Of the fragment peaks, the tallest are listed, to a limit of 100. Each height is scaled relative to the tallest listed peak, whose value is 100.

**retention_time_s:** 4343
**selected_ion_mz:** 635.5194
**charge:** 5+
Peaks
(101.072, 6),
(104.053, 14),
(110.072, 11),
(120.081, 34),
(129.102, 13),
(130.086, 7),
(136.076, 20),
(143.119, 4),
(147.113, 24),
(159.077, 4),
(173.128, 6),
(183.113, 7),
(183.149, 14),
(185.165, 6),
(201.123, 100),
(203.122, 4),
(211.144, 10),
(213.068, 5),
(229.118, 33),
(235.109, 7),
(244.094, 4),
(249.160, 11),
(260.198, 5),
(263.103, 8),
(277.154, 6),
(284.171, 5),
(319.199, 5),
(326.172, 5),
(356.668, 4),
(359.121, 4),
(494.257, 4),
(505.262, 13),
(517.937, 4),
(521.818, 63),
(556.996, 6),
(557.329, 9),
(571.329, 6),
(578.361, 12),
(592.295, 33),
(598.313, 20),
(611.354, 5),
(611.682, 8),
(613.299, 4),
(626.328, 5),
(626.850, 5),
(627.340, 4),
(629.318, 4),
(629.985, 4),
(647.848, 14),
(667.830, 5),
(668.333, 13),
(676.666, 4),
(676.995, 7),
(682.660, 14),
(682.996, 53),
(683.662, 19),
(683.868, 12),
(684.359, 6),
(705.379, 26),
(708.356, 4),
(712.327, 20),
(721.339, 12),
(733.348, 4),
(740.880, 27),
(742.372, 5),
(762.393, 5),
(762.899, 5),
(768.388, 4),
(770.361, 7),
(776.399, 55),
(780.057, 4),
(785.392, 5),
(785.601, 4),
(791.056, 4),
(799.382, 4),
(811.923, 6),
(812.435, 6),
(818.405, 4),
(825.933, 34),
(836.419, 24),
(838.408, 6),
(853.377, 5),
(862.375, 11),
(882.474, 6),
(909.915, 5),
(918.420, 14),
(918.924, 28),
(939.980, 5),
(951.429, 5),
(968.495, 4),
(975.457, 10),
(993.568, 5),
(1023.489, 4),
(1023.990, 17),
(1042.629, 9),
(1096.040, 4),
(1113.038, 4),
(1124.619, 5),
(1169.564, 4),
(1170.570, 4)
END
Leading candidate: KPRPTRAEGSDVAN[+0.9840]AVLDGADCIMLSGETAK
Confidence in the match: 85%
Also possible: other (15%)
Molecular formula: C131H221N39O48S2; Calculated mass: 3172.5493 Da; Bonds covered: 16 of 30; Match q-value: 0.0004; Species: Mus musculus; Measured neutral mass: 3172.561 Da; Order not shown by the fragments: K1-G9, S10-D11, A13-N14, A20-C22, G27-E28, T29-A30
Matched peaks: 104.053 imm M, 129.102 y1-H2O, 130.086 y1-NH3, 147.113 y1, 201.123 y2-NH3, 244.094 int(DGA), 319.199 y3, 359.121 int(DGAD), 494.257 b14+++, 505.262 y5, 517.937 b15+++, 592.295 y6, 598.313 b11++, 647.848 b12++, 705.379 y7, 740.880 b14++, 776.399 b15++, 780.057 b23+++, 818.405 y8-H2O, 825.933 b16++, 836.419 y8, 838.408 y17-H2O++, 882.474 b17++, 939.980 b18++, 968.495 b19++, 993.568 b9, 1113.038 b22++

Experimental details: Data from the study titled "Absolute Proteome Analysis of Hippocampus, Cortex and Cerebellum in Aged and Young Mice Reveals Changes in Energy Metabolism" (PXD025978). Sampled organism(s): Mus musculus. The sample: strain: C57BL/10J; extract: SDS lysate, MED FASP LysC and trypsin digest. Digestion: trypsin. These are HCD spectra acquired on Q Exactive HF.